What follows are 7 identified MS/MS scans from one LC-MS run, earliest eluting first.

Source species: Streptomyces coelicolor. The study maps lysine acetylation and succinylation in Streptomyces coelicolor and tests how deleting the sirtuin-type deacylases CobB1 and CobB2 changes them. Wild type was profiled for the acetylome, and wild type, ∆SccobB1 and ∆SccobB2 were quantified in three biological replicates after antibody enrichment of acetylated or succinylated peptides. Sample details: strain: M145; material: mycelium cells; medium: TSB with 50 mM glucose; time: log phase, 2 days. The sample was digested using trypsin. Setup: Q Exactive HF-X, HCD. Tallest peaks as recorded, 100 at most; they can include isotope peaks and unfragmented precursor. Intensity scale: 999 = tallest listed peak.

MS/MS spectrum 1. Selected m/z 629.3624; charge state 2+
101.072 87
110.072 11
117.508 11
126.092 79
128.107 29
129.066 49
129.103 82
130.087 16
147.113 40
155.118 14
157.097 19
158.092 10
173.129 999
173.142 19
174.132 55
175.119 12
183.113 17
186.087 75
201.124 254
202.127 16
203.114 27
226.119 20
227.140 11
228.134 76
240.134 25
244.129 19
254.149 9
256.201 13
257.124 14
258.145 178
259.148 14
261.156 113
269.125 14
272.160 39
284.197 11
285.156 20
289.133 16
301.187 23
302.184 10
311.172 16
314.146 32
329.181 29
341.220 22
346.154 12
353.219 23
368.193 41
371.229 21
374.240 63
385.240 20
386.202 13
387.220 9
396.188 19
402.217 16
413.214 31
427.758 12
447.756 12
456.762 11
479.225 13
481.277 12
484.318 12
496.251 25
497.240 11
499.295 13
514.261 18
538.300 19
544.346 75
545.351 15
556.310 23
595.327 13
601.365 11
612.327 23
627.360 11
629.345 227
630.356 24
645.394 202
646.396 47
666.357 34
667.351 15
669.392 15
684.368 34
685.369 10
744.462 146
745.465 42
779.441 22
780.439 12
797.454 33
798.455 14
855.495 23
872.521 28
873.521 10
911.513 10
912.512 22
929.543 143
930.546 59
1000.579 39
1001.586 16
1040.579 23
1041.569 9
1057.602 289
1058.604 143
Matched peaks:
| m/z | ion |
|---|---|
| 101.07 | imm. Q |
| 126.09 | imm. K(ac)-NH3 |
| 129.07 | internal-GA |
| 129.10 | y1-H2O |
| 130.09 | y1-NH3 |
| 147.11 | y1 |
| 157.10 | internal-VG |
| 158.09 | internal-GQ-CO |
| 173.13 | a2 |
| 174.13 | a2 iso1 |
| 183.11 | b2-H2O |
| 186.09 | internal-GQ |
| 201.12 | b2 |
| 202.13 | b2 iso1 |
| 228.13 | internal-QV |
| 240.13 | b3-H2O |
| 244.13 | y2-NH3 |
| 254.15 | internal-TK[Acetyl]-H2O |
| 256.20 | internal-K[Acetyl]I-CO |
| 257.12 | internal-AGQ |
| 258.15 | b3 |
| 259.15 | b3 iso1 |
| 261.16 | y2 |
| 272.16 | internal-TK[Acetyl] |
| 284.20 | internal-K[Acetyl]I |
| 285.16 | internal-GQV |
| 301.19 | a4 |
| 311.17 | b4-H2O |
| 314.15 | internal-GAGQ |
| 329.18 | b4 |
| 353.22 | internal-VTK[Acetyl]-H2O |
| 368.19 | b5-H2O |
| 371.23 | internal-VTK[Acetyl] |
| 374.24 | y3 |
| 386.20 | b5 |
| 427.76 | y7-H2O^2 |
| 456.76 | y8-NH3^2 |
| 496.25 | b6-H2O |
| 497.24 | b6-NH3 |
| 514.26 | b6 |
| 544.35 | y4 |
| 545.35 | y4 iso1 |
| 556.31 | b11^2 |
| 645.39 | y5 |
| 646.40 | y5 iso1 |
| 744.46 | y6 |
| 745.47 | y6 iso1 |
| 855.50 | y7-NH3 |
| 872.52 | y7 |
| 873.52 | y7 iso1 |
| 912.51 | y8-NH3 |
| 929.54 | y8 |
| 930.55 | y8 iso1 |
| 1000.58 | y9 |
| 1001.59 | y9 iso1 |
| 1040.58 | y10-NH3 |
| 1057.60 | y10 |
| 1058.60 | y10 iso1 |
Possible peptides:
- TVGAGQVTK[Acetyl]INK (confidence 99%)
Mods: acetylation on K9 | Chemical formula: C54H96N16O18 | Bonds covered: 10 of 11 | Taxon: Streptomyces coelicolor | Measured neutral mass: 1256.710 Da | Order not fixed by the main ion series: T1-V2

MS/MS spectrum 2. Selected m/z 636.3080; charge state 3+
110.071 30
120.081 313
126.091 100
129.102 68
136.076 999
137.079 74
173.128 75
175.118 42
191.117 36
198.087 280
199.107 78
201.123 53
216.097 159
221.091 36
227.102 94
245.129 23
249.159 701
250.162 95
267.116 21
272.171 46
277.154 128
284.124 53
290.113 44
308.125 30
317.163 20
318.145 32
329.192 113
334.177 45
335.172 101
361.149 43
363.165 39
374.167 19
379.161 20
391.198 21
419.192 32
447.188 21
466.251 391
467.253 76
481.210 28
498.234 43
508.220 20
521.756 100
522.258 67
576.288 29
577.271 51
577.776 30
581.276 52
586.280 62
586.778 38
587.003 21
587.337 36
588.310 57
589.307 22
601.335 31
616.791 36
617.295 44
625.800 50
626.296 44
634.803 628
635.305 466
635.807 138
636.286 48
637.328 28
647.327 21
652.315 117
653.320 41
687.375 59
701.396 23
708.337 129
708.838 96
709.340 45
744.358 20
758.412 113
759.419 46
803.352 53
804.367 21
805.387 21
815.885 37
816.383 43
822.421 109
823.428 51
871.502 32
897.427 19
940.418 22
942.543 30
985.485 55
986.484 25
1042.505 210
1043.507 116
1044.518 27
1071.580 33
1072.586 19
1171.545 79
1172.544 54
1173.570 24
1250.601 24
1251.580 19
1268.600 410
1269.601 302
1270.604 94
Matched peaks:
| m/z | ion |
|---|---|
| 110.07 | imm. H |
| 120.08 | imm. F |
| 126.09 | imm. K(ac)-NH3 |
| 136.08 | imm. Y |
| 137.08 | imm. Y iso1 |
| 175.12 | y1 |
| 198.09 | internal-GSA-H2O |
| 199.11 | internal-PE-CO |
| 216.10 | internal-GSA |
| 221.09 | internal-YG |
| 227.10 | internal-PE |
| 245.13 | internal-FP |
| 249.16 | a2 |
| 250.16 | a2 iso1 |
| 272.17 | y2 |
| 277.15 | b2 |
| 284.12 | internal-PEG |
| 290.11 | internal-YGS-H2O |
| 308.13 | internal-YGS |
| 318.15 | y6-NH3^2 |
| 329.19 | y3 |
| 334.18 | b3 |
| 363.17 | internal-GSAF |
| 374.17 | internal-FPE |
| 379.16 | internal-YGSA |
| 391.20 | internal-GYK[Acetyl] |
| 447.19 | internal-PEGY |
| 466.25 | y4 |
| 467.25 | y4 iso1 |
| 521.76 | y9^2 |
| 522.26 | y9^2 iso1 |
| 577.27 | y10-H2O^2 |
| 577.78 | y10-H2O^2 iso1 |
| 581.28 | y5 |
| 586.28 | y10^2 |
| 586.78 | y10^2 iso1 |
| 617.30 | internal-PEGYK[Acetyl] |
| 625.80 | y11-H2O^2 |
| 652.32 | y6 |
| 653.32 | y6 iso1 |
| 708.34 | y12^2 |
| 708.84 | y12^2 iso1 |
| 709.34 | y12^2 iso2 |
| 805.39 | y7-NH3 |
| 815.89 | y15^2 |
| 816.38 | y15^2 iso1 |
| 822.42 | y7 |
| 823.43 | y7 iso1 |
| 985.49 | y8 |
| 986.48 | y8 iso1 |
| 1042.51 | y9 |
| 1043.51 | y9 iso1 |
| 1044.52 | y9 iso2 |
| 1171.55 | y10 |
| 1172.54 | y10 iso1 |
| 1250.60 | y11-H2O |
| 1251.58 | y11-NH3 |
| 1268.60 | y11 |
| 1269.60 | y11 iso1 |
| 1270.60 | y11 iso2 |
Possible peptides:
- LYGSAFPEGYK[Acetyl]ADHGPR (confidence 99%)
Mods: acetylation on K11 | Chemical formula: C87H123N23O26 | Bonds covered: 14 of 16 | Taxon: Streptomyces coelicolor | Measured neutral mass: 1905.902 Da | Order not fixed by the main ion series: L1-Y2, S4-A5

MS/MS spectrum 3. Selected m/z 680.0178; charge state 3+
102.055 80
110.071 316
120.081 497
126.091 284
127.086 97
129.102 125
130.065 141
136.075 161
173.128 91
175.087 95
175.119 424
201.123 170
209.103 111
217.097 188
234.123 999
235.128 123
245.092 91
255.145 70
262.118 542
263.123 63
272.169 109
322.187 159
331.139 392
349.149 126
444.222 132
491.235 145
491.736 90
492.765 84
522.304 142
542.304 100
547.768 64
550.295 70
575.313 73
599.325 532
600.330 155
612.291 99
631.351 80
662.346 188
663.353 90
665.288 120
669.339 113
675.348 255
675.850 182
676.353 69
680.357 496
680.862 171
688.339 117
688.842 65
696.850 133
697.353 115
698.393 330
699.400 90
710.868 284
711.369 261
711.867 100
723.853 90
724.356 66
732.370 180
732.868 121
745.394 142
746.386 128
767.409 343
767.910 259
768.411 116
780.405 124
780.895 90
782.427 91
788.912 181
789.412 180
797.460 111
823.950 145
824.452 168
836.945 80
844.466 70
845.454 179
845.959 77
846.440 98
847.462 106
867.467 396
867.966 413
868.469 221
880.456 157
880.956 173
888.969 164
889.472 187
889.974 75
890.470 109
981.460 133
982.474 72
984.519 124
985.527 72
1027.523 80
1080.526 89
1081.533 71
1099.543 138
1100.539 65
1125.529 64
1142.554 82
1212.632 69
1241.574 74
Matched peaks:
| m/z | ion |
|---|---|
| 102.06 | imm. E |
| 110.07 | imm. H |
| 126.09 | imm. K(ac)-NH3 |
| 175.12 | y1 |
| 255.15 | y2-NH3 |
| 272.17 | y2 |
| 522.30 | b4 |
| 542.30 | y5 |
| 547.77 | b10-H2O^2 |
| 599.33 | y6 |
| 600.33 | y6 iso1 |
| 612.29 | b11-H2O^2 |
| 669.34 | b5 |
| 698.39 | y7 |
| 699.40 | y7 iso1 |
| 782.43 | b6 |
| 797.46 | y8 |
| 890.47 | b8-CH4SO |
| 1241.57 | b11 |
Possible peptides:
- HTK[Acetyl]LM[Oxidation]LGDGTEVVGGVNPR (confidence 99%)
Mods: acetylation on K3 and oxidation on M5 | Chemical formula: C86H144N26O29S | Bonds covered: 9 of 18 | Taxon: Streptomyces coelicolor | Measured neutral mass: 2037.032 Da | Order not fixed by the main ion series: H1-L4, G7-E11, G15-N17

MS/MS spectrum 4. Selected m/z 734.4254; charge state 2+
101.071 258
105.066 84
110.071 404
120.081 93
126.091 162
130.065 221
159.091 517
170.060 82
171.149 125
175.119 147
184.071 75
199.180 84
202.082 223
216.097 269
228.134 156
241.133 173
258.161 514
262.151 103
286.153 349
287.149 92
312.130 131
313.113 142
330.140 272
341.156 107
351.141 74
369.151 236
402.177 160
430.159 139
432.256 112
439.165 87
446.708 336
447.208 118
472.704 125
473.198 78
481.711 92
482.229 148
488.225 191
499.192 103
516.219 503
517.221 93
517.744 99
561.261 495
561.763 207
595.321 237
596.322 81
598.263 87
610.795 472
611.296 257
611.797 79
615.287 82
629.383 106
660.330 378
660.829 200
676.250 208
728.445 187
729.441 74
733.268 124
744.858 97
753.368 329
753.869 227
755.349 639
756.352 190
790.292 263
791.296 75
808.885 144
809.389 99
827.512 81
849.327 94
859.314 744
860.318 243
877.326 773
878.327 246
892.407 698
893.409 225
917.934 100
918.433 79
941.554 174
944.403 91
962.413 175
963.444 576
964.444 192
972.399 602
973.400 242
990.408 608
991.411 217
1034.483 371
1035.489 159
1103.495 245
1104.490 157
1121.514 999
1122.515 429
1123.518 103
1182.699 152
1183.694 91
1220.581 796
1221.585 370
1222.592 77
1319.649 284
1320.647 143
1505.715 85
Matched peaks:
| m/z | ion |
|---|---|
| 126.09 | imm. K(ac)-NH3 |
| 159.09 | imm. W |
| 175.12 | y1 |
| 258.16 | a2 |
| 286.15 | b2 |
| 629.38 | y7 |
| 728.45 | y8 |
| 729.44 | y8 iso1 |
| 827.51 | y9 |
| 941.55 | y10 |
| 1182.70 | y12 |
| 1183.69 | y12 iso1 |
Possible peptides:
- WVAK[Acetyl]NVVAAGLAAR (confidence 90%)
Mods: acetylation on K4 | Chemical formula: C67H110N20O17 | Bonds covered: 6 of 13 | Taxon: Streptomyces coelicolor | Measured neutral mass: 1466.836 Da | Order not fixed by the main ion series: W1-V2, A3-K4, A8-A13

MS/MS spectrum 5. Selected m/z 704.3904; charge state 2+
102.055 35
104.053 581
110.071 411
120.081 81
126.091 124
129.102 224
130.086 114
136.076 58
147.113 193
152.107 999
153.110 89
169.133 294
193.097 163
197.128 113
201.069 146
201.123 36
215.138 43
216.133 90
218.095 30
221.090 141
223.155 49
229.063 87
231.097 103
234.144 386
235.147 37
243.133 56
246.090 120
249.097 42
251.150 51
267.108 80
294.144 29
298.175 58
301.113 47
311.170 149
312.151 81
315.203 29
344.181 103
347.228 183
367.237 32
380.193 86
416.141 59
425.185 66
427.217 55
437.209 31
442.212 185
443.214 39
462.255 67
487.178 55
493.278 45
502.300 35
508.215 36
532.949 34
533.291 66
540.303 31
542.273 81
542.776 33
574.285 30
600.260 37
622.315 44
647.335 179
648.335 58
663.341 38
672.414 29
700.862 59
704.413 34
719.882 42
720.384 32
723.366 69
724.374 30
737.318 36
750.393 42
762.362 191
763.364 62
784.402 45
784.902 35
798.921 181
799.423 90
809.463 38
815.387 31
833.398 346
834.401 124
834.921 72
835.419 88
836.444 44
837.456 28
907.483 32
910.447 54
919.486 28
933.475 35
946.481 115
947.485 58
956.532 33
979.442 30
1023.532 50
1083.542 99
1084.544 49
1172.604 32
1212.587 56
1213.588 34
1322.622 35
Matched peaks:
| m/z | ion |
|---|---|
| 102.06 | imm. E |
| 120.08 | imm. F |
| 126.09 | imm. K(ac)-NH3 |
| 129.10 | y1-H2O |
| 130.09 | y1-NH3 |
| 147.11 | y1 |
| 197.13 | b2-H2O |
| 215.14 | b2 |
| 367.24 | b3-H2O |
| 910.45 | y8 |
| 1023.53 | y9 |
Possible peptides:
- LTK[Acetyl]LAEIFSSEK (confidence 85%)
Mods: acetylation on K3 | Chemical formula: C64H106N14O21 | Bonds covered: 4 of 11 | Taxon: Streptomyces coelicolor | Measured neutral mass: 1406.766 Da | Order not fixed by the main ion series: L1-T2, A5-E11

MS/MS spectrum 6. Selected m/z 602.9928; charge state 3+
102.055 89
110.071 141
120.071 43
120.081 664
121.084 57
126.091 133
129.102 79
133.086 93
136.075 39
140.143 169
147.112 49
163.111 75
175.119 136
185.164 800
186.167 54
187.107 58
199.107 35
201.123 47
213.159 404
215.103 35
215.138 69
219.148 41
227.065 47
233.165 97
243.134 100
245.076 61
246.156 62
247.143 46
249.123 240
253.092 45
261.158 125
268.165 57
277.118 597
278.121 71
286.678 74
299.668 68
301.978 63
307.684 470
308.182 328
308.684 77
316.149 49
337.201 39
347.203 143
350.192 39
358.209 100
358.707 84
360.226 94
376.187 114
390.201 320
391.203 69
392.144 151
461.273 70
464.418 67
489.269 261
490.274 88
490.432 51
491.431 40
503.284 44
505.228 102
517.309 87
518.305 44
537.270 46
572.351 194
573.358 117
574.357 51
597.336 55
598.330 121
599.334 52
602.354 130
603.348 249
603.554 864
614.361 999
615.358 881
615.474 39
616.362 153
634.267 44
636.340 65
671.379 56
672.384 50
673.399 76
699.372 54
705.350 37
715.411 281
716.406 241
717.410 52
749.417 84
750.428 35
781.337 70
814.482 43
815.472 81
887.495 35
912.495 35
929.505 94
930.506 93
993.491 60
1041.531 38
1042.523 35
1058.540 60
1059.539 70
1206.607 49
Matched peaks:
| m/z | ion |
|---|---|
| 102.06 | imm. E |
| 120.08 | imm. F |
| 121.08 | imm. F iso1 |
| 126.09 | imm. K(ac)-NH3 |
| 175.12 | y1 |
| 185.16 | a2 |
| 186.17 | a2 iso1 |
| 187.11 | internal-DV-CO |
| 199.11 | internal-TP |
| 201.12 | internal-VT |
| 213.16 | b2 |
| 215.10 | internal-DV |
| 215.14 | internal-EL-CO |
| 219.15 | internal-VF-CO |
| 227.07 | internal-ED-H2O |
| 233.17 | internal-LF-CO |
| 243.13 | internal-EL |
| 245.08 | internal-ED |
| 246.16 | y2 |
| 247.14 | internal-VF |
| 249.12 | internal-FE-CO |
| 261.16 | internal-LF |
| 268.17 | internal-PK[Acetyl] |
| 277.12 | internal-FE |
| 278.12 | internal-FE iso1 |
| 307.68 | y5^2 |
| 308.18 | y5^2 iso1 |
| 308.68 | y5^2 iso2 |
| 316.15 | internal-DVT |
| 347.20 | y3 |
| 358.21 | y6^2 |
| 358.71 | y6^2 iso1 |
| 360.23 | b3 |
| 376.19 | internal-VFE |
| 390.20 | internal-FEL |
| 391.20 | internal-FEL iso1 |
| 392.14 | internal-FED |
| 461.27 | a4 |
| 489.27 | b4 |
| 490.27 | b4 iso1 |
| 505.23 | internal-LFED |
| 517.31 | y4 |
| 537.27 | internal-FELF |
| 597.34 | y5-NH3 |
| 614.36 | y5 |
| 715.41 | y6 |
| 749.42 | b6 |
| 814.48 | y7 |
| 929.51 | y8 |
| 930.51 | y8 iso1 |
| 993.49 | b8 |
| 1041.53 | y9-NH3 |
| 1058.54 | y9 |
| 1059.54 | y9 iso1 |
Possible peptides:
- IVFELFEDVTPK[Acetyl]TAR (confidence 99%)
Mods: acetylation on K12 | Chemical formula: C84H131N19O25 | Bonds covered: 12 of 14 | Taxon: Streptomyces coelicolor | Measured neutral mass: 1805.957 Da | Order not fixed by the main ion series: I1-V2, L5-F6

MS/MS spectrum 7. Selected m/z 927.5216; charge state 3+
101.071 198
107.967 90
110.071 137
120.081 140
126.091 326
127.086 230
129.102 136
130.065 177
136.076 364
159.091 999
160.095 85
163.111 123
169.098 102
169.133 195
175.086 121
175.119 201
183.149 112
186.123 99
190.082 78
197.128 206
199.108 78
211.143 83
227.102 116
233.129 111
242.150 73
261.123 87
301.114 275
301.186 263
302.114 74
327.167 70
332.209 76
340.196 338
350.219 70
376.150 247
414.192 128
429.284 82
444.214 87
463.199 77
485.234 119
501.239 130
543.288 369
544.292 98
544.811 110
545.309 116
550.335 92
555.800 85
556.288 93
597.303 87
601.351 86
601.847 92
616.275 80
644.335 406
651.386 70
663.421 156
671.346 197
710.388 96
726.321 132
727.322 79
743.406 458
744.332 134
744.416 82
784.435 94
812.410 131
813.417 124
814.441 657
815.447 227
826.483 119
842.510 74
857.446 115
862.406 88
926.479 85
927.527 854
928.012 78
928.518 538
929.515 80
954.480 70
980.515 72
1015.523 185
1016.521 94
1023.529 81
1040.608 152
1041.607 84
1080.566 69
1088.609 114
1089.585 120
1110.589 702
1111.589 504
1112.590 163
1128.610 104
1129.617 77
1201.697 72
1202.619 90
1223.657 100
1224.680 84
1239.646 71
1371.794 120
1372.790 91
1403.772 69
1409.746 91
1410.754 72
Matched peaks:
| m/z | ion |
|---|---|
| 101.07 | imm. Q |
| 110.07 | imm. H |
| 126.09 | imm. K(ac)-NH3 |
| 159.09 | imm. W |
| 160.10 | imm. W iso1 |
| 175.12 | y1 |
| 327.17 | y7-H2O^2 |
| 332.21 | b3-H2O |
| 350.22 | b3 |
| 444.21 | y4 |
| 501.24 | y5 |
| 544.81 | b10^2 |
| 545.31 | b10^2 iso1 |
| 555.80 | y11^2 |
| 597.30 | y6-NH3 |
| 601.35 | b11^2 |
| 671.35 | y7 |
| 784.44 | y8 |
| 1088.61 | b10 |
| 1110.59 | y11 |
| 1111.59 | y11 iso1 |
| 1112.59 | y11 iso2 |
| 1201.70 | b11 |
| 1223.66 | y12 |
| 1371.79 | b13 |
| 1372.79 | b13 iso1 |
| 1409.75 | y13 |
| 1410.75 | y13 iso1 |
Possible peptides:
- HVLPVVGSK[Acetyl]ELVAWLPTQLGLGPGDR (confidence 99%)
Mods: acetylation on K9 | Chemical formula: C128H206N34O35 | Bonds covered: 11 of 25 | Taxon: Streptomyces coelicolor | Measured neutral mass: 2779.543 Da | Order not fixed by the main ion series: H1-L3, P4-E10, V12-A13, P16-Q18, G20-L21, P23-D25